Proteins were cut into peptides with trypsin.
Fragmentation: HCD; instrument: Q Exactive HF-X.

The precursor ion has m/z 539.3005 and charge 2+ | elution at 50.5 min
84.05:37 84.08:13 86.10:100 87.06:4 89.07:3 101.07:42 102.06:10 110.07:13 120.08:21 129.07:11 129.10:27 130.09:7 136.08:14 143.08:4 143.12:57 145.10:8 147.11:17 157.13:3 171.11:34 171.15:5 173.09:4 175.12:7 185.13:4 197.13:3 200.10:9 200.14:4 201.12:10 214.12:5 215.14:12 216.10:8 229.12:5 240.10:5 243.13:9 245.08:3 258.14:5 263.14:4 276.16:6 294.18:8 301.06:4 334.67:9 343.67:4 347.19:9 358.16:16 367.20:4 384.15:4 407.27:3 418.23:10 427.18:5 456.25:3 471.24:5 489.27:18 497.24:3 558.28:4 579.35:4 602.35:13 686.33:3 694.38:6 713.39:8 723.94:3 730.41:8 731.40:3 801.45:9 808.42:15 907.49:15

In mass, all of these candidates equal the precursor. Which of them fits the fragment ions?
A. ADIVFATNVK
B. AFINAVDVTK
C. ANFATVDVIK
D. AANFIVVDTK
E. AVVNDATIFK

Choice E, AVVNDATIFK.

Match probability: 99%
Assignments: 147.11 [y1], 294.18 [y2], 407.27 [y3], 579.35 [y5], 694.38 [y6], 808.42 [y7], 907.49 [y8], 171.11 [b2], 129.10 [y1-18], 130.09 [y1-17], 367.20 [b4-17], 143.12 [a2], 84.08 [immonium K-17], 86.10 [immonium L/I], 87.06 [immonium N], 120.08 [immonium F]
Probably co-isolated: IEDLSQQAQLAAAEK (3+), giving 243.13 [b2], 276.16 [y2], 347.19 [y3], 358.16 [b3], 418.23 [y4], 471.24 [b4], 489.27 [y5], 558.28 [b5], 602.35 [y6], 686.33 [b6], 730.41 [y7], 801.45 [y8]